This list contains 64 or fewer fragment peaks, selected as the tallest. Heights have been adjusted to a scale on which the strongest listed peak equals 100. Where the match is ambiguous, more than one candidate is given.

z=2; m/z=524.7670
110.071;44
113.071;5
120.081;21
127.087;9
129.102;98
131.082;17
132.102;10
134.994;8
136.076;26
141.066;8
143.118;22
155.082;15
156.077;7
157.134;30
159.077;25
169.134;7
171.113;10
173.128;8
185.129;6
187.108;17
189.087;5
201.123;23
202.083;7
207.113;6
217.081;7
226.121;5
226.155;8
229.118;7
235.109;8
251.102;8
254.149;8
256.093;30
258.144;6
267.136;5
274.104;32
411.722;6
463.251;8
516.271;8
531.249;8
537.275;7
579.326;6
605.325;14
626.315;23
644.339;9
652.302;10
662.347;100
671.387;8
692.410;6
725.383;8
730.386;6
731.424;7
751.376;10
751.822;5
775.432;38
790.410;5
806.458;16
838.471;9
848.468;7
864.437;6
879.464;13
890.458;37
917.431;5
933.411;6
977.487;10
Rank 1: ASDLGTRTDL (almost certain, 99%)
Modified residues: none | Chemical formula: C42H73N13O18 | Explained intensity: 36% | Backbone bonds with an ion: 6 of 9 | Organism: Homo sapiens | Precursor neutral mass: 1047.519 Da
Labelled peaks: a2 at 131.082 | y1 at 132.102 | b2-H2O at 141.066 | b2 at 159.077 | y2-H2O at 229.118 | b3-H2O at 256.093 | b3 at 274.104 | y5 at 605.325 | y6-H2O at 644.339 | y6 at 662.347 | y7 at 775.432 | y8 at 890.458 | b9 at 917.431 | y9 at 977.487

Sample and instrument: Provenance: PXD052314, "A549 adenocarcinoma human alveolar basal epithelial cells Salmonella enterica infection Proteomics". The study covers Escherichia coli and Homo sapiens. Conditions of this sample: strain: A549; material: cells. Proteolytic digestion was not part of the sample preparation. Note that the data were acquired on Orbitrap Exploris 480 with HCD fragmentation.